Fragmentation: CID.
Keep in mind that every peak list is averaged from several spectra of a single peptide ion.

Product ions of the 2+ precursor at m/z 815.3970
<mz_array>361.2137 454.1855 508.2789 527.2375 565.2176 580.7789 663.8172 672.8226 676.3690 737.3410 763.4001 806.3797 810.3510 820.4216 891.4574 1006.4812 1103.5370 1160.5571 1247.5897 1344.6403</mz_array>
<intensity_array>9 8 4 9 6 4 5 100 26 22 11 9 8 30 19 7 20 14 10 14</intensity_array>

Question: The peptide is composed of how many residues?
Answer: 17 residues in total.

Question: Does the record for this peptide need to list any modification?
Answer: No, none.

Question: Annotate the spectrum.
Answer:
- 672.8226: y14 2+
- 820.4216: y8
- 676.3690: y6
- 737.3410: y15 2+
- 1103.5370: y11
- 891.4574: y9
- 1160.5571: y12
- 1344.6403: y14
- 763.4001: y7
- 1247.5897: y13
- 806.3797: prec-H2O 2+
- 527.2375: b6
- 361.2137: y3
- 810.3510: b9
- 454.1855: int PSGPD
- 1006.4812: y10
- 663.8172: y14-H2O 2+
- 580.7789: y12 2+
- 508.2789: y4

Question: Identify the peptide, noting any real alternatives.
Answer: GVEPSGPDAGSPAFSVR (confidence 99%)

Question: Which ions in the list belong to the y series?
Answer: y3, y4, y6, y7, y8, y9, y10, y11, y12, y13, y14 and y15.

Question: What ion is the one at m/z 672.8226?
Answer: For m/z 672.8226, the assignment is y14 2+: the last 14 residues (PSGPDAGSPAFSVR), charge 2+.